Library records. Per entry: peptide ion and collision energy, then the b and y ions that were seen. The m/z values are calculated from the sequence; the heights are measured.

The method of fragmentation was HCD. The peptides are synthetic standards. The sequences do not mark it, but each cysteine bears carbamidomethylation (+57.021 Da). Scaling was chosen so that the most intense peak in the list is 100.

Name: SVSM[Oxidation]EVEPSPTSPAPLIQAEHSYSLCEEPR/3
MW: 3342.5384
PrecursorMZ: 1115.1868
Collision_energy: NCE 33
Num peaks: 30
175.12 7 y1
187.11 9 b2
272.17 55 y2
274.14 10 b3
401.21 11 y3
421.18 8 b4
530.26 7 y4
550.22 32 b5
649.29 13 b6
690.29 16 y5
778.33 8 b7
803.35 9 y13^2+
803.37 9 y6
890.40 18 y7
964.96 60 y16^2+
1000.48 8 y17^2+
1049.01 52 y18^2+
1053.47 15 y8
1092.52 20 y19^2+
1140.50 31 y9
1191.57 56 y21^2+
1235.09 13 y22^2+
1277.56 27 y10
1283.62 100 y23^2+
1348.14 5 y24^2+
1406.60 21 y11
1477.64 22 y12
1605.70 22 y13
1718.78 10 y14
1928.92 19 y16

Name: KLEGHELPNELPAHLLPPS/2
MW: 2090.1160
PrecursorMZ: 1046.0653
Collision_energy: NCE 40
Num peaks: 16
203.10 98 y2
300.16 100 y3
371.23 3 b3
428.25 2 b4
509.77 2 b9^2+
537.30 5 y10^2+
565.31 8 b5
574.29 9 b10^2+
630.83 3 b11^2+
679.36 5 b12^2+
694.35 11 b6
807.44 20 b7
904.49 2 b8
1018.53 3 b9
1147.57 5 b10
1260.66 6 b11

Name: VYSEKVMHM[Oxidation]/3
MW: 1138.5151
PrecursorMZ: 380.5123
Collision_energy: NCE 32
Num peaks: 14
166.05 100 y1
263.14 3 b2
303.11 76 y2
331.16 13 y5^2+
350.17 3 b3
395.68 3 y6^2+
434.15 42 y3
439.20 29 y7^2+
520.73 12 y8^2+
533.22 36 y4
607.31 17 b5
661.32 32 y5
790.36 11 y6
877.39 17 y7

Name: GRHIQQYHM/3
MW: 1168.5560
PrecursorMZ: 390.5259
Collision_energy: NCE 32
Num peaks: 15
150.06 27 y1
176.10 21 b3^2+
214.13 59 b2
287.12 49 y2
296.67 20 b5^2+
351.19 100 b3
360.70 26 b6^2+
442.23 5 b7^2+
450.18 10 y3
464.27 31 b4
578.24 5 y4
592.33 30 b5
706.30 4 y5
720.39 25 b6
883.45 6 b7

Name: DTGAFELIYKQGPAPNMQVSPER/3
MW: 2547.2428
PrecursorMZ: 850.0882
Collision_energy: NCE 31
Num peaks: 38
175.12 23 y1
217.08 24 b2
274.10 48 b3
345.14 65 b4
401.21 38 y3
488.25 60 y4
492.21 26 b5
529.26 65 y9^2+
587.31 38 y5
613.30 8 y11^2+
621.25 29 b6
641.81 11 y12^2+
705.84 6 y13^2+
715.37 33 y6
734.34 31 b7
769.89 55 y14^2+
846.41 26 y7
847.42 25 b8
851.42 85 y15^2+
851.93 67 b16^2+
907.96 40 y16^2+
960.46 21 y8
964.51 38 y17^2+
1010.48 7 b9
1029.03 30 y18^2+
1057.51 100 y9
1102.56 37 y19^2+
1128.55 6 y10
1138.08 6 y20^2+
1166.59 14 y21^2+
1225.60 41 y11
1266.64 7 b11
1282.62 74 y12
1323.66 10 b12
1410.68 37 y13
1538.77 7 y14
1701.84 7 y15
1702.84 6 b16

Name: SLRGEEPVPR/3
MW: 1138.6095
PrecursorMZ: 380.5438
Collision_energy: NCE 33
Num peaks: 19
136.59 2 y2^2+
175.12 30 y1
179.12 1 b3^2+
201.12 4 b2
234.65 12 y4^2+
272.17 100 y2
336.67 2 b6^2+
357.22 6 b3
371.24 14 y3
385.20 4 b7^2+
414.25 3 b4
468.29 66 y4
470.25 5 y8^2+
526.80 3 y9^2+
543.29 39 b5
597.34 2 y5
672.33 48 b6
726.38 1 y6
769.38 2 b7